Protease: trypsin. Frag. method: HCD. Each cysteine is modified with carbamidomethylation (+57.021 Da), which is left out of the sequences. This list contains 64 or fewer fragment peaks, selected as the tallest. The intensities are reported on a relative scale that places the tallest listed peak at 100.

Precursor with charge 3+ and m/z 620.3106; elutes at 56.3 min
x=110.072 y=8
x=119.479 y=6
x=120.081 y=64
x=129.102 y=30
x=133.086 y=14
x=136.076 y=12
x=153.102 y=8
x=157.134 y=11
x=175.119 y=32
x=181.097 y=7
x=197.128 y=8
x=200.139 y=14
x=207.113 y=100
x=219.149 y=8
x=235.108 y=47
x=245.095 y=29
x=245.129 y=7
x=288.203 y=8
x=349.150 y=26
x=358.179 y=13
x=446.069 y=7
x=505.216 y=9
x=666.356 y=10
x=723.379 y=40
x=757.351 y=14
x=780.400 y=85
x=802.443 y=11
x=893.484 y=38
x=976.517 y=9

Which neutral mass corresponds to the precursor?
The neutral mass is 1857.910 Da, from (m/z − 1.00728) × 3.

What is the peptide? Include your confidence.
SFNLPM[Oxidation]LM[Oxidation]LGGGGYTIR
Confidence: very strong

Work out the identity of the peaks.
120.081 → imm F
136.076 → imm Y
175.119 → y1
207.113 → a2
235.108 → b2
245.095 → internal PM[Oxidation]
288.203 → y2
349.150 → b3
358.179 → internal LPM[Oxidation]
505.216 → internal PM[Oxidation]LM[Oxidation]
666.356 → y6
723.379 → y7
780.400 → y8
893.484 → y9
976.517 → y10-CH4SO

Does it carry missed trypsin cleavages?
Count: 0.

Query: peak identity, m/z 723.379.
The ion y7 gives the peak at m/z 723.379; it corresponds to the last 7 residues (GGGYTIR), charge 1+.